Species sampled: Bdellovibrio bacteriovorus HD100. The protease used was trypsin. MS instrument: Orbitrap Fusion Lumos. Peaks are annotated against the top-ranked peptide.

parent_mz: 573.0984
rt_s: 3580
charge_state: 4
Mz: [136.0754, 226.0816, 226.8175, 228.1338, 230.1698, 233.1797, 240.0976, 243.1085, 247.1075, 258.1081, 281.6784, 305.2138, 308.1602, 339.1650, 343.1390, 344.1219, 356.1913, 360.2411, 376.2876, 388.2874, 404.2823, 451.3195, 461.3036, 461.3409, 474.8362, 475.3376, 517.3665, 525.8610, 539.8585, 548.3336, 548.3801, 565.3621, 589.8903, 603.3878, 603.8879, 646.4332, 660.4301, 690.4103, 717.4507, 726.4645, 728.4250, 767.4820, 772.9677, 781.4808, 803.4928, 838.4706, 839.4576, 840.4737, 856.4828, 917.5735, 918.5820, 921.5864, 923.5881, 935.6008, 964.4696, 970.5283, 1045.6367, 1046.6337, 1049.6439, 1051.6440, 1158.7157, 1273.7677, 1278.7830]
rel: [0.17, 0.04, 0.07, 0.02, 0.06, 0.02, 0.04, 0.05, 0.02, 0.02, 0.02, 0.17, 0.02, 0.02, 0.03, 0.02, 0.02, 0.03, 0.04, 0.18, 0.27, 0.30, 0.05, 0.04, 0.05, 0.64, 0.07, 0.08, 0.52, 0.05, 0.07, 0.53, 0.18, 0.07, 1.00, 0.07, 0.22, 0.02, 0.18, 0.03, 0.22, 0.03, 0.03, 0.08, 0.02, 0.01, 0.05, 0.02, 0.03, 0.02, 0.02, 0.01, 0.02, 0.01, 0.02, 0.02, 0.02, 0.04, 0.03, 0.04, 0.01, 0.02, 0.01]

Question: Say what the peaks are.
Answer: 451.3195: y1 +K(tmtpro), 565.3621: y2 +N, 728.4250: y3 +Y, 856.4828: y4 +Q, 970.5283: y5 +N, 404.2823: b1 +(tmtpro)-V, 517.3665: b2 +L, 475.3376: b3^2 +K(tmtpro), 539.8585: b4^2 +E, 603.8879: b5^2 +Q, 660.4301: b6^2 +I, 717.4507: b7^2 +N, 781.4808: b8^2 +Q, 548.3336: y2-17, 838.4706: y4-18, 839.4576: y4-17, 772.9677: b8-17^2, 376.2876: a1, 228.1338: IN internal, 240.0976: EQ-18 internal, 243.1085: NQ internal, 258.1081: EQ internal, 356.1913: QIN internal, 690.4103: K(tmtpro)EQ internal, 803.4928: LK(tmtpro)EQ internal, 136.0754: immonium Y, 305.2138: tag ion

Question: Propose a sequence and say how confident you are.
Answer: (tmtpro)-VLK(tmtpro)EQINQYNK(tmtpro) - 99%

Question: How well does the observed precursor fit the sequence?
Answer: From the calculated m/z, 573.0991, an error of -1.3 ppm follows.